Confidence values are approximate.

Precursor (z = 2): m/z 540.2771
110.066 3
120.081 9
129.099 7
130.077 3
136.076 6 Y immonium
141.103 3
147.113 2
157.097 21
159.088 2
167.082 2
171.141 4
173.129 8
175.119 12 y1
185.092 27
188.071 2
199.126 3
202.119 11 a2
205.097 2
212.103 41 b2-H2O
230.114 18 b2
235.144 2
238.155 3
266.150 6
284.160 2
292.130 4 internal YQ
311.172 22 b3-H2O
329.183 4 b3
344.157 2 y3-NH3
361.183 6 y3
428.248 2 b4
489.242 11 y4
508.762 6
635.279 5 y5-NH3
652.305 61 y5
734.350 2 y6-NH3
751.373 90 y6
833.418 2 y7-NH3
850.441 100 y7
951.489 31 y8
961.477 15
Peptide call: (+57.02)-ATVVYQGER, very likely
Modified residues: carbamidomethylation on the N-terminus
Intensity explained: 76%
Cleavages seen: 7 of 8
Protein: Beta-2-glycoprotein 1 (APOH, P02749)
Residues: 271-279

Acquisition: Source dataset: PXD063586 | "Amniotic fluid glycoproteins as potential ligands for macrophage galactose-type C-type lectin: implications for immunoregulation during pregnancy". Species of origin: Homo sapiens. Recorded for this sample: material: amniotic fluid. The protease used was trypsin. Measurements were performed with Orbitrap Exploris 480 as the instrument.